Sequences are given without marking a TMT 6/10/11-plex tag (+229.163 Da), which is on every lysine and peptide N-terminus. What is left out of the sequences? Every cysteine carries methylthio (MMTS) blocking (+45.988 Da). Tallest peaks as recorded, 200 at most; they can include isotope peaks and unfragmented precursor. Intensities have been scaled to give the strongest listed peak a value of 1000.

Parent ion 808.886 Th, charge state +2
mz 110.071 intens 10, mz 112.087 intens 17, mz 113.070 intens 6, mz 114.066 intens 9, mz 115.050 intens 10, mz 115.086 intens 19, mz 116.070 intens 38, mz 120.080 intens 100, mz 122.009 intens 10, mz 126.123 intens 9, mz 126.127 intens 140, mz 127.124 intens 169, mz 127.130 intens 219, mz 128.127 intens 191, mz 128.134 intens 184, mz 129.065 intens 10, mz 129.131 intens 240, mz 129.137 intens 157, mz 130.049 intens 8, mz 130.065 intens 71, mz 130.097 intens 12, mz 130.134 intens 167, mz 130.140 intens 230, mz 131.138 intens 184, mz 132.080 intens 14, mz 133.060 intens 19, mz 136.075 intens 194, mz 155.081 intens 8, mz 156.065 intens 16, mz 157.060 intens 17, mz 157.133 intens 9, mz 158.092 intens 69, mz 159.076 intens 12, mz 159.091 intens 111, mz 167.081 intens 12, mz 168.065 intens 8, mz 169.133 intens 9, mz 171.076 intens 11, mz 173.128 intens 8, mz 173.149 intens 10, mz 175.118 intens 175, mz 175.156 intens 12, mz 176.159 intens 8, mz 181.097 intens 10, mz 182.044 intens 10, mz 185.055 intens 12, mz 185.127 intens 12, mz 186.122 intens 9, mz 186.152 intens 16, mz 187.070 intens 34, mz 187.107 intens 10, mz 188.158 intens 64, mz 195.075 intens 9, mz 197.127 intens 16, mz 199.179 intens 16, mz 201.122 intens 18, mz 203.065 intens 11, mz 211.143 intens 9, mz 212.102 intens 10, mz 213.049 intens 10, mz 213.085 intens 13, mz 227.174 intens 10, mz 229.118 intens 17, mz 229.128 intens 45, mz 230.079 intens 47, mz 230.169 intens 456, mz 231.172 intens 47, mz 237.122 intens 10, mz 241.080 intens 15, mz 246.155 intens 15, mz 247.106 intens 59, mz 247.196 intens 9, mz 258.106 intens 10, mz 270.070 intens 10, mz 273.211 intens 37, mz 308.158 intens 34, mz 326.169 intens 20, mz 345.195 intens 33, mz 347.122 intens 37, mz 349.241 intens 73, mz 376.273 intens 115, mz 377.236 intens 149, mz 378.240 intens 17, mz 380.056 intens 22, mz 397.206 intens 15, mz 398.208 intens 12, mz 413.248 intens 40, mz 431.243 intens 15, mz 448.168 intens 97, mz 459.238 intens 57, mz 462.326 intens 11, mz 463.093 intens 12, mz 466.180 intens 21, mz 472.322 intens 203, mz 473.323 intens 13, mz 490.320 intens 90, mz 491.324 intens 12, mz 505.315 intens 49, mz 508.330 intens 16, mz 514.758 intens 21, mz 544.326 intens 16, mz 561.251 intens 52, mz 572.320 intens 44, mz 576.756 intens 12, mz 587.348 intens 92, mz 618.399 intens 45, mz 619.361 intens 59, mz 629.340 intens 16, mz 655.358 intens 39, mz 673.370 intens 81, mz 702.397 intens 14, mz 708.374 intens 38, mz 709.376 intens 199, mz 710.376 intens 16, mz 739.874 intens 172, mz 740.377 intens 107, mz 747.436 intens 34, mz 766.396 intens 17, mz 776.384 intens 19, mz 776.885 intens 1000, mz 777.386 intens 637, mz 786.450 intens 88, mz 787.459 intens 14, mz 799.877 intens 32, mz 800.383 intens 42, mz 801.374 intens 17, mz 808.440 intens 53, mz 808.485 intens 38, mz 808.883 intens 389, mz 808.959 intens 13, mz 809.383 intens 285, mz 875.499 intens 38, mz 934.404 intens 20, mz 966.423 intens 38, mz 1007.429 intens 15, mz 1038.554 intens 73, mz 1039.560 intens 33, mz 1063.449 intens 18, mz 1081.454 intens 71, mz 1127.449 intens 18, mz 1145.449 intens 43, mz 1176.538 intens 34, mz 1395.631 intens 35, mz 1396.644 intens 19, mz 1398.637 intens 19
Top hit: FLEM[Oxidation]CDDLLAR - 99%
Mods: oxidation on M4
Elemental formula: C66[13C]4H114N15[15N]O21S3
Monoisotopic mass: 1615.7611 Da
Bond coverage: 8 of 10
Precursor neutral mass: 1615.757 Da
Residues the ladder does not order: C5-D6
Interpreted peaks:
y1: 175.12
y2: 246.16
y4: 472.32
y5: 587.35
y9: 1127.45
b1: 377.24
b2: 490.32
b3: 619.36
b4: 766.40
b7: 1145.45
y1-NH3: 158.09
y2-NH3: 229.13
y8-CH4SO: 934.40
y9-CH4SO: 1063.45
y10-CH4SO: 1176.54
b4-CH4SO: 702.40
b6-CH4SO: 966.42
b7-CH4SO: 1081.45
a1: 349.24
a2: 462.33
prec-CH4SO++: 776.89
prec-H2O++: 799.88
prec++: 808.88
int. CDD: 380.06
immonium R-NH3: 112.09
immonium F: 120.08
intact tag: 230.17
reporter: 126.12
reporter: 126.13
reporter: 127.12
reporter: 127.13
reporter: 128.13
reporter: 128.13
reporter: 129.13
reporter: 129.14
reporter: 130.13
reporter: 130.14
reporter: 131.14
intact tag isotope: 231.17
b1 isotope: 378.24
y4 isotope: 473.32
b2 isotope: 491.32
prec-CH4SO++ isotope: 777.39
prec-H2O++ isotope: 800.38
prec++ isotope: 809.38

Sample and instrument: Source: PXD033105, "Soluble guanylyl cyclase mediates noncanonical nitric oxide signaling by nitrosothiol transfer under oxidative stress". Species listed for the study: Mus musculus and Rattus norvegicus. The peptides come from proteins digested with trypsin. The spectra were recorded on Q Exactive HF.